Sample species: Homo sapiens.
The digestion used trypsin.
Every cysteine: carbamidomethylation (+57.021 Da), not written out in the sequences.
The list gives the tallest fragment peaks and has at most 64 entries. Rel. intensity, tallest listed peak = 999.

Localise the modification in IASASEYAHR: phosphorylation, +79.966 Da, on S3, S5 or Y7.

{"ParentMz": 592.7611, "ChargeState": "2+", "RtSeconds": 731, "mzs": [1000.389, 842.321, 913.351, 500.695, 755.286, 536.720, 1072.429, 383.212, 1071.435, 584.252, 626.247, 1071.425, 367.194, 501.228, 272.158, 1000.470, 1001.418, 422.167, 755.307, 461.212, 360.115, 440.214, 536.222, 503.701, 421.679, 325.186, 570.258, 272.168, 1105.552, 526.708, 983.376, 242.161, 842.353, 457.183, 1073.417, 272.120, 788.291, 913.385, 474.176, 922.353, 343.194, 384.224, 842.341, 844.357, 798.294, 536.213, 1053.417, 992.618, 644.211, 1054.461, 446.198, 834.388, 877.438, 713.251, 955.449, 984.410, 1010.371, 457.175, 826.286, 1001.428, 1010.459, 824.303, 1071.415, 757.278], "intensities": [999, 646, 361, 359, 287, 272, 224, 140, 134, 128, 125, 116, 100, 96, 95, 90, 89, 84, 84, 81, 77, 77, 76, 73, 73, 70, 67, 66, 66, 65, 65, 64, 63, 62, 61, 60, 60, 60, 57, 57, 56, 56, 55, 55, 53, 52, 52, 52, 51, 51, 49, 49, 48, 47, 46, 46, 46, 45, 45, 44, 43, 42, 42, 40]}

The ion evidence from y4 at 626.247 and y5 at 755.286 matches a modified Y7 and not a modification on S5. Judged by y5 at 755.286, y6 at 842.321 and y7 at 913.351, the fit is to Y7 and not to S3. The location is Y7: IASASEY[Phospho]AHR.

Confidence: secure
Annotation:
ion	m/z
y3	383.21
y4	626.25
y5	755.29
y6	842.32
y7	913.35
y7^2+	457.18
y8	1000.39
y8^2+	500.70
y9	1071.43
y9^2+	536.21
b3	272.16
b4	343.19
y6-H2O	824.30
y8-NH3	983.38
y9-H2O	1053.42
b4-H2O	325.19
p-NH3^2+	584.25